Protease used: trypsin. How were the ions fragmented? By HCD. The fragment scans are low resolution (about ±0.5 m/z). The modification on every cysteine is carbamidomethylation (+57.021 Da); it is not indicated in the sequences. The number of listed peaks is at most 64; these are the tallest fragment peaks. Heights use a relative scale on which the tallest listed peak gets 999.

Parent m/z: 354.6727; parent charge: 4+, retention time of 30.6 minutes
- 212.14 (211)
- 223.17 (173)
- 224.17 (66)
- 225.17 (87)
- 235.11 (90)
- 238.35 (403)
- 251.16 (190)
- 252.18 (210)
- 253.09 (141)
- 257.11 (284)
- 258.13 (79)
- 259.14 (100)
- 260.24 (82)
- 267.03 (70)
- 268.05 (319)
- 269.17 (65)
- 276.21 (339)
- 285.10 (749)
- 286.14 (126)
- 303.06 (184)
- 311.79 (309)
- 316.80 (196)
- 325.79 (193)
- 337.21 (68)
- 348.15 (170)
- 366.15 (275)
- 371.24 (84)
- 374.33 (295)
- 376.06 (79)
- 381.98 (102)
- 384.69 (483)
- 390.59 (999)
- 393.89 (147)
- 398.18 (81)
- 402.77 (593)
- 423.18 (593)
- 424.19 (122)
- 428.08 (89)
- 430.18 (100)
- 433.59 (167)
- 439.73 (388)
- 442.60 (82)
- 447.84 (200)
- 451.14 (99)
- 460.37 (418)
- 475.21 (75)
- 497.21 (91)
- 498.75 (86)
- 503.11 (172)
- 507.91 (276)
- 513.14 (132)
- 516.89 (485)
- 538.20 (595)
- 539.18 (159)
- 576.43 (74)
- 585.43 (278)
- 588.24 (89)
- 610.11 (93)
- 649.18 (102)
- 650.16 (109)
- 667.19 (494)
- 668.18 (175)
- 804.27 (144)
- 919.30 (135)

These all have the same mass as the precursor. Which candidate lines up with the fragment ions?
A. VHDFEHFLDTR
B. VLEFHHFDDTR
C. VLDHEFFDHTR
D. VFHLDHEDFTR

Option D. How many b and y ions match? 7 for A, 5 for B, 3 for C and 16 for D.

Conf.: 0.99
Interpreted peaks: 212.14 (y3^2+); 276.21 (y2); 366.15 (b3-18 or b6-18^2+); 390.59 (y9^3+); 402.77 (y6^2+); 423.18 (y3); 424.19 (y3 M+1); 439.73 (b7^2+ or y10^3+); 460.37 (y7^2+); 497.21 (b4 or b8^2+); 516.89 (y8^2+); 538.20 (y4); 539.18 (y4 M+1); 576.43 (y9-18^2+); 585.43 (y9^2+); 667.19 (y5); 668.18 (y5 M+1); 804.27 (y6); 919.30 (y7)